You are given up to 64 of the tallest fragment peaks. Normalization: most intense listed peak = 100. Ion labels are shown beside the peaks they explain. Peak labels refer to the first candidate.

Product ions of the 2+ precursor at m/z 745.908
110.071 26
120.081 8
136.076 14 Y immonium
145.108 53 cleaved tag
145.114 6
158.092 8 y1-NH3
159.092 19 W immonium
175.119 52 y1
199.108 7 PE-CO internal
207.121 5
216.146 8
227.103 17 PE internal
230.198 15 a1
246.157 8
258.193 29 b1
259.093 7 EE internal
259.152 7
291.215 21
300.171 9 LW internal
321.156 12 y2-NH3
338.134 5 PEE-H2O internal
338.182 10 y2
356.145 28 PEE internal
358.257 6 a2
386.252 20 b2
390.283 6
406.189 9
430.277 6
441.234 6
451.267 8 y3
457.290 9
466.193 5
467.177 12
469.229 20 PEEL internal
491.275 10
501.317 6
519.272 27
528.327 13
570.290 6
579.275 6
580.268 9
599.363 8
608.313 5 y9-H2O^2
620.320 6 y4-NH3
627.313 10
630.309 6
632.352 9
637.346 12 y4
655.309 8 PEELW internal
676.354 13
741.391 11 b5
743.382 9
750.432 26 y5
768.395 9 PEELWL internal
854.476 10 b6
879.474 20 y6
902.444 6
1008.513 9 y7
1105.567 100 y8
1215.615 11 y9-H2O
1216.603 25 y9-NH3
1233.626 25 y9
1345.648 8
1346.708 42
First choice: [iTRAQ4plex]-IQPEELWLYR, 0.99
Modifications: an iTRAQ 4-plex tag on the N-terminus
Formula: C68[13C]3H107N16[15N]O18
Calculated monoisotopic mass: 1489.8051 Da
Matched intensity: 65%
Cleavages seen: 9 of 9
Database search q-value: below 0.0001
Organism: Mus musculus
Measured neutral mass: 1489.801 Da
Order not fixed by the main ion series: none

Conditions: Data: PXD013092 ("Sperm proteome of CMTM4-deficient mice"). The specimen is from Mus musculus. Sample details: material: sperm; itraq mix: Cmtm4 knockout and wild type. The enzyme used for digestion was trypsin. Spectra were acquired on Q Exactive.